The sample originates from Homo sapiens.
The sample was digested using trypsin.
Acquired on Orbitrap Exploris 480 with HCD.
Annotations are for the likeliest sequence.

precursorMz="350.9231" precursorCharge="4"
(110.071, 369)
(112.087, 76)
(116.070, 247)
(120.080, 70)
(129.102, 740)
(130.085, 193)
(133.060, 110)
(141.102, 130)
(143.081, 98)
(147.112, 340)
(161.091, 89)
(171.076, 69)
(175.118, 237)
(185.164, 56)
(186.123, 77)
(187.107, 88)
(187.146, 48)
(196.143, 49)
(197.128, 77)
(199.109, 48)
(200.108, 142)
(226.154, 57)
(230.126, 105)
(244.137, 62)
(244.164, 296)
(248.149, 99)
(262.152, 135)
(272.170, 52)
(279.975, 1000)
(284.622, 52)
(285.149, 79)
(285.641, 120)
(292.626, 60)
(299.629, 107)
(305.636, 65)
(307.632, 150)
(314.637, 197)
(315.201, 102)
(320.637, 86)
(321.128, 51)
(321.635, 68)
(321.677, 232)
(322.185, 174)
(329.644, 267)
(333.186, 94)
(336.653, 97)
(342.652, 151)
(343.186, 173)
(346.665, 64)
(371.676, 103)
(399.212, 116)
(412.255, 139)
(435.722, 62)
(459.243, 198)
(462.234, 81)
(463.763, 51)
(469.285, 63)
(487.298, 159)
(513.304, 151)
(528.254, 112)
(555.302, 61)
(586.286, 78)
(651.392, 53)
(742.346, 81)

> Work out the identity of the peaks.
175.118 -> y(1) +R, 262.152 -> y(2) +S, 399.212 -> y(3) +H, 200.108 -> y(3)++, 528.254 -> y(4) +E, 742.346 -> y(6) +DV, 371.676 -> y(6)++, 435.722 -> y(7)++ +K, 244.137 -> y(2)-H2O, 346.665 -> prec-NH3++++, 110.071 -> immonium H, 112.087 -> immonium R-NH3

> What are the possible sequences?
* KDGETKDVEHSR (confidence 99%)

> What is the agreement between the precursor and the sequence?
By calculation the m/z is 350.9246, which means an error of -4.2 ppm.

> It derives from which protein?
Serine protease FAM111B (FAM111B, Q6SJ93), residues 310 to 321.

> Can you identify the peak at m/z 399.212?
The peak at m/z 399.212 is assigned to y(3), which represents the last 3 residues (HSR), charge 1+.